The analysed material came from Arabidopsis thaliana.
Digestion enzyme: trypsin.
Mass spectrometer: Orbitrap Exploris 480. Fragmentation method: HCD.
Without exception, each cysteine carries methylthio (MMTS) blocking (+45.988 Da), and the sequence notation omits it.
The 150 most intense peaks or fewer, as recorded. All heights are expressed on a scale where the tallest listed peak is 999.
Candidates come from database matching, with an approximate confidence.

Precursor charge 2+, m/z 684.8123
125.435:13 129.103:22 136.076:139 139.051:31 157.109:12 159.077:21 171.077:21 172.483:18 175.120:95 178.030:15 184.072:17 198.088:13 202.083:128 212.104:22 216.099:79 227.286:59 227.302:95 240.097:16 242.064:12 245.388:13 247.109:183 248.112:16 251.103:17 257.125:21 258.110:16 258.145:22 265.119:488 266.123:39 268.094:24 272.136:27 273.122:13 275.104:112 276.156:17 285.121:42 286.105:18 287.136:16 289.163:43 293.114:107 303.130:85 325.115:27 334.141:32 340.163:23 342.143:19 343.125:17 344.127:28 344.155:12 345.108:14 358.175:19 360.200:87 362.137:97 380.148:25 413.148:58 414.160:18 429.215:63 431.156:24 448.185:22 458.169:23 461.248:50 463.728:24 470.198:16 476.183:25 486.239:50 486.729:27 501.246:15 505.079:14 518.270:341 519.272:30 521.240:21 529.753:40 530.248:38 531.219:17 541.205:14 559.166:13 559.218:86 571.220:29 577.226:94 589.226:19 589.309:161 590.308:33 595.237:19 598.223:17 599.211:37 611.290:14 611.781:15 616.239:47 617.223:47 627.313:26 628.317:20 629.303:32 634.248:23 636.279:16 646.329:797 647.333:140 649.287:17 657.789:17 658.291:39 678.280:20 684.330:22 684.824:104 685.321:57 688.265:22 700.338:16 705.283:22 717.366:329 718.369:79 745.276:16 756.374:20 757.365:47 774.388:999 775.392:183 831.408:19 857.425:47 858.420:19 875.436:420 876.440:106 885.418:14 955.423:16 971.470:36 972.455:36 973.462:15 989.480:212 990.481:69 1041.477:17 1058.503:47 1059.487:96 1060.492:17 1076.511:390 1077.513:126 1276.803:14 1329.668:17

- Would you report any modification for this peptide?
  No, nothing to report.

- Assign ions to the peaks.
  774.388	y9
646.329	y7
265.119	a2
875.436	y10
1076.511	y12
518.270	y5
717.366	y8
989.480	y11
775.392	y9 iso1
589.309	y6
647.333	y7 iso1
136.076	immonium Y
202.083	int SN
1077.513	y12 iso1
275.104	b2-H2O
293.114	b2
876.440	y10 iso1
362.137	b3-H2O
1059.487	y12-NH3
175.120	y1
577.226	b5-H2O
360.200	y3
303.130	int SNT
718.369	y8 iso1
216.099	int NT
990.481	y11 iso1
429.215	y10-H2O^2
461.248	y4
486.239	y11-H2O^2
757.365	y9-NH3
1058.503	y12-H2O
857.425	y10-H2O
289.163	y2
285.121	int SNT-H2O
529.753	y12-H2O^2
266.123	a2 iso1
530.248	y12-NH3^2
971.470	y11-H2O
972.455	y11-NH3
590.308	y6 iso1
629.303	y7-NH3
519.272	y5 iso1
272.136	y2-NH3
486.729	y11-NH3^2
476.183	b4-H2O
380.148	b3
634.248	b6-H2O
705.283	b7-H2O
159.077	int TG
257.125	int GAGA
756.374	y9-H2O
595.237	b5
184.072	int SN-H2O
251.103	int YS
1060.492	y12-NH3 iso1
287.136	int TAN
700.338	y8-NH3
501.246	y5-NH3
973.462	y11-NH3 iso1
611.781	y13-NH3^2
611.290	y13-H2O^2
198.088	int NT-H2O
273.122	int NTG
344.155	int NTGA
157.109	y1-H2O

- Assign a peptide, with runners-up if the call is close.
  EYSNTGAGAGTANR (99%)

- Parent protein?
  Pectinesterase/pectinesterase inhibitor 3 (PME3, O49006), residues 538 to 551 (not unique: other genes encoding it, 3).

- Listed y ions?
  y1, y2, y3, y4, y5, y6, y7, y8, y9, y10, y11 and y12.

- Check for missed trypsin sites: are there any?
  Missed cleavages: none.